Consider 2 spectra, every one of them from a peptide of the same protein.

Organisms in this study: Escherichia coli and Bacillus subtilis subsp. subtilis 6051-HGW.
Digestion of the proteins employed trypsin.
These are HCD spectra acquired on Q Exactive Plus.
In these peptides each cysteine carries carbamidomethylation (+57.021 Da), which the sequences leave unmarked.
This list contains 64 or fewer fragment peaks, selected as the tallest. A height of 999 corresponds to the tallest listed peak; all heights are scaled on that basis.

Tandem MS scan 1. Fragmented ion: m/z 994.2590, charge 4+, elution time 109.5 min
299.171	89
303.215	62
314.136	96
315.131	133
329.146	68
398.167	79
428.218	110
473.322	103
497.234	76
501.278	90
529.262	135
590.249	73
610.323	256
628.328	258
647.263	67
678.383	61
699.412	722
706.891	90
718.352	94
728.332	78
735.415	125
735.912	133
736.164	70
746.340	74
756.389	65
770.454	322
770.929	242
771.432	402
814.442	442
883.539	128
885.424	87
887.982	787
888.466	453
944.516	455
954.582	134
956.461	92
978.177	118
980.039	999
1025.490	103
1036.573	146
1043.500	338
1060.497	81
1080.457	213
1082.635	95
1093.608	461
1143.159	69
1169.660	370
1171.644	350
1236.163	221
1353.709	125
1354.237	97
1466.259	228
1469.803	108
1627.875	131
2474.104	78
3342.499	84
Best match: GQELTVQEASPESFEGVNIALFSAGGSVSQALAPEAVKR
Match confidence: 99%
What each peak is:
| m/z | ion |
|---|---|
| 299.171 | int(NIA) |
| 303.215 | y2 |
| 314.136 | int(SPE) |
| 315.131 | b3 |
| 329.146 | int(QEA) |
| 428.218 | b4 |
| 473.322 | y4 |
| 529.262 | b5 |
| 590.249 | int(PESFE) |
| 610.323 | b6-H2O |
| 628.328 | b6 |
| 647.263 | int(PESFEG) |
| 678.383 | y13++ |
| 699.412 | y6 |
| 706.891 | y14++ |
| 735.415 | y15++ |
| 735.912 | y15++ M+1 |
| 756.389 | b7 |
| 770.454 | y7 |
| 770.929 | y16++ |
| 771.432 | y16++ M+1 |
| 814.442 | y17++ |
| 883.539 | y8 |
| 885.424 | b8 |
| 887.982 | y18++ |
| 944.516 | y19++ |
| 954.582 | y9 |
| 956.461 | b9 |
| 980.039 | y20++ |
| 1025.490 | b10-H2O |
| 1036.573 | y21++ |
| 1043.500 | b10 |
| 1082.635 | y10 |
| 1093.608 | y22++ |
| 1169.660 | y11 |
| 1171.644 | y24++ |
| 1236.163 | y25++ |
| 1466.259 | y29++ |
| 1469.803 | y15 |
| 1627.875 | y17 |

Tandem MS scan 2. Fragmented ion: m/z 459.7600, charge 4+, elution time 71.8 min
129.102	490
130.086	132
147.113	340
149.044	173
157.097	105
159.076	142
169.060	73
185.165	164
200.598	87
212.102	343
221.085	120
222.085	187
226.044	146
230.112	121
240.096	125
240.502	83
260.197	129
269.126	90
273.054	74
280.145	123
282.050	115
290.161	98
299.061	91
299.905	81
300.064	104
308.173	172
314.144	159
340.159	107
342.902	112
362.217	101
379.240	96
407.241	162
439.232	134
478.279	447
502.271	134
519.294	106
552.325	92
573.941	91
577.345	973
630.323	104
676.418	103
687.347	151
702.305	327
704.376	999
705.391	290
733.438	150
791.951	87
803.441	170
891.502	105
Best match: GLHVAVVGATGAVGQQMLK
Match confidence: 99%
What each peak is:
| m/z | ion |
|---|---|
| 129.102 | y1-H2O |
| 130.086 | y1-NH3 |
| 147.113 | y1 |
| 157.097 | int(VG) |
| 159.076 | int(TG) |
| 212.102 | int(GAT-H2O) |
| 230.112 | int(GAT) |
| 260.197 | y2 |
| 290.161 | b3-H2O |
| 308.173 | b3 |
| 314.144 | int(GQQ) |
| 407.241 | b4 |
| 478.279 | b5 |
| 502.271 | y4-NH3 |
| 519.294 | y4 |
| 577.345 | b6 |
| 630.323 | y5-NH3 |
| 676.418 | b7 |
| 687.347 | y6-NH3 |
| 704.376 | y6 |
| 733.438 | b8 |
| 803.441 | y7 |

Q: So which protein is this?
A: Aspartate-semialdehyde dehydrogenase (asd, Q04797, Bacillus subtilis).

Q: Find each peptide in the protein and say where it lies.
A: GLHVAVVGATGAVGQQMLK (4-22), GQELTVQEASPESFEGVNIALFSAGGSVSQALAPEAVKR (51-89).

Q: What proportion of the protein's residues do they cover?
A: 58/346 residues (17%).